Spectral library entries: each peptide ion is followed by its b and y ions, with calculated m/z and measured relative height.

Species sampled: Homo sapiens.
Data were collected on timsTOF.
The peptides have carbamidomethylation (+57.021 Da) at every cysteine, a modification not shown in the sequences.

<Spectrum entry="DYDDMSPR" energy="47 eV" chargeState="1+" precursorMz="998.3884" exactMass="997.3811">
<Mz>279.0975 394.1245 490.2442 509.1514 605.2712 883.3615</Mz>
<y>1.00 0.57 0.50 0.76 0.68 0.37</y>
<annotation>"b2" "b3" "y4" "b4" "y5" "y7"</annotation>
</Spectrum>

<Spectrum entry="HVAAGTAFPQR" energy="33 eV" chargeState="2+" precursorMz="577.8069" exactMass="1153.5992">
<Mz>237.1346 400.2303 547.2987 618.3358 755.3835 776.4050 847.4421 918.4792 980.4949 1017.5476</Mz>
<y>0.83 0.70 0.25 0.32 0.49 0.68 0.99 1.00 0.30 0.58</y>
<annotation>"b2" "y3" "y4" "y5" "b8" "y7" "y8" "y9" "b10" "y10"</annotation>
</Spectrum>

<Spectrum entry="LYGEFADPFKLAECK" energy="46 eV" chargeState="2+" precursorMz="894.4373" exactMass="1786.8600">
<Mz>277.1547 463.2187 507.2232 620.3073 748.4022 796.3512 895.4706 992.5234 1107.5503 1178.5874 1325.6559</Mz>
<y>0.58 0.47 0.55 0.73 0.29 0.25 1.00 0.57 0.79 0.37 0.48</y>
<annotation>"b2" "b4" "y4" "y5" "y6" "b7" "y7" "y8" "y9" "y10" "y11"</annotation>
</Spectrum>

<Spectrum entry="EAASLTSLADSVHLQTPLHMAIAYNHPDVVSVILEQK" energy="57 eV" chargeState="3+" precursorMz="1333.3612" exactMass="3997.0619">
<Mz>472.2402 773.4039 959.4680 1179.6097 1187.6331 1226.6991 1358.7281 1427.2577</Mz>
<y>0.67 1.00 0.13 0.49 0.62 0.38 0.70 0.68</y>
<annotation>"b5" "b8" "b10" "b23++" "y21++" "y11" "y24++" "y25++"</annotation>
</Spectrum>

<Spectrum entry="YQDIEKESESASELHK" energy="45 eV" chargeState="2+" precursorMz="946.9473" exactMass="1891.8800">
<Mz>397.2558 407.1561 526.2984 649.2828 684.3675 771.3995 900.4421 906.4203 987.4742 1116.5167 1209.5270</Mz>
<y>0.31 0.42 0.50 0.56 1.00 0.17 0.34 0.50 0.21 0.33 0.19</y>
<annotation>"y3" "b3" "y4" "b5" "y6" "y7" "y8" "b7" "y9" "y10" "b10"</annotation>
</Spectrum>

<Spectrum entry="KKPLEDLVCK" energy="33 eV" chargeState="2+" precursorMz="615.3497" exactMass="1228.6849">
<Mz>257.1972 307.1435 406.2119 519.2960 634.3229 711.4036 876.4495 923.5560 973.5023 1101.5973</Mz>
<y>0.63 0.64 0.81 0.36 0.34 0.72 0.73 0.90 1.00 0.25</y>
<annotation>"b2" "y2" "y3" "y4" "y5" "b6" "y7" "b8" "y8" "y9"</annotation>
</Spectrum>

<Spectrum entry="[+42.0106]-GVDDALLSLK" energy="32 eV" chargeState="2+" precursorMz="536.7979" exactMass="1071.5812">
<Mz>260.1969 347.2289 460.3130 573.3970 613.2828 726.3668 813.3989 926.4829</Mz>
<y>0.19 0.42 0.33 0.17 0.59 0.84 1.00 0.10</y>
<annotation>"y2" "y3" "y4" "y5" "b6" "b7" "b8" "b9"</annotation>
</Spectrum>

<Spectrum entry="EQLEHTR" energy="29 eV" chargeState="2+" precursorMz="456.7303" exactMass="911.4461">
<Mz>276.1666 413.2256 542.2681 655.3522 783.4108</Mz>
<y>0.42 0.37 0.54 1.00 0.11</y>
<annotation>"y2" "y3" "y4" "y5" "y6"</annotation>
</Spectrum>

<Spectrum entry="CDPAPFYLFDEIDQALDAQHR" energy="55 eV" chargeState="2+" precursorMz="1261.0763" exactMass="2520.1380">
<Mz>276.0649 444.1548 511.2736 626.3005 688.2759 851.3392 1053.5072 1295.6339 1557.7292</Mz>
<y>0.93 0.93 1.00 0.55 0.38 0.53 0.49 0.39 0.14</y>
<annotation>"b2" "b4" "y4" "y5" "b6" "b7" "y9" "y11" "y13"</annotation>
</Spectrum>

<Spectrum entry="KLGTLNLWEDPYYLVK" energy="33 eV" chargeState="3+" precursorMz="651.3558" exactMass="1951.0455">
<Mz>627.3824 740.4665 782.4447 897.4716 926.5458 1026.5143 1212.5935</Mz>
<y>0.50 0.32 1.00 0.31 0.20 0.39 0.68</y>
<annotation>"b6" "b7" "y6" "y7" "b8" "y8" "y9"</annotation>
</Spectrum>